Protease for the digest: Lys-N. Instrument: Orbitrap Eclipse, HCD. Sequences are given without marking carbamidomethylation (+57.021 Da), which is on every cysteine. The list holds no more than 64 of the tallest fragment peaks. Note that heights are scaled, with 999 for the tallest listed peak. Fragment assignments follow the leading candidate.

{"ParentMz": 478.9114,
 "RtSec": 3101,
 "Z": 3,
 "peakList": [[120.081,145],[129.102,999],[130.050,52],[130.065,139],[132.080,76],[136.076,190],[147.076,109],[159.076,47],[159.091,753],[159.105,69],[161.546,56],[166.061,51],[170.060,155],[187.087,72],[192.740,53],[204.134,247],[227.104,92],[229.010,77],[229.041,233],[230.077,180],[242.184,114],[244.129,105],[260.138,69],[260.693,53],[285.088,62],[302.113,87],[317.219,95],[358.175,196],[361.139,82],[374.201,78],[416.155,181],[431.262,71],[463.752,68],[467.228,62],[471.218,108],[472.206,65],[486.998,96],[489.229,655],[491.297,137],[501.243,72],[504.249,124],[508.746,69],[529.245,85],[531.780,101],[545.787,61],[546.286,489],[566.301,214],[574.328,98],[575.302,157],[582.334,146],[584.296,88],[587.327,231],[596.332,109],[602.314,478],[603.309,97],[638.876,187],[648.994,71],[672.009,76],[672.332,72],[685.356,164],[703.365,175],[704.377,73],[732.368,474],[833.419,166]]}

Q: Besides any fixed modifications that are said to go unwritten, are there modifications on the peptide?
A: None to report.

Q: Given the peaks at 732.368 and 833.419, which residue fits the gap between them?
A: The gap is 101.051, which matches threonine (T), residue mass 101.048.

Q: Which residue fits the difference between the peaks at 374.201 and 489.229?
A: Spacing 115.028 -> aspartate (D), residue mass 115.027.

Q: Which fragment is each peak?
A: 204.134 [y_2 +KG] | 317.219 [y_3 +L] | 431.262 [y_4 +N] | 546.286 [y_5 +D] | 732.368 [y_6 +W] | 833.419 [y_7 +T] | 374.201 [b_4] | 489.229 [b_5 +D] | 602.314 [b_6 +L] | 703.365 [b_7 +T] | 358.175 [y_6-NH3²⁺] | 471.218 [b_5-H2O] | 472.206 [b_5-NH3] | 584.296 [b_6-H2O] | 685.356 [b_7-H2O] | 159.076 [SA internal] | 230.077 [DN internal] | 242.184 [LK internal] | 302.113 [WD internal] | 416.155 [WDN internal] | 159.091 [immonium W]

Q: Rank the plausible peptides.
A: KSASDLTWDNLKG [confident, 99%]

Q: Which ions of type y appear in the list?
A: y2, y3, y4, y5, y6 and y7.

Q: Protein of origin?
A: Serotransferrin (TF, P02787), residues 453 to 465.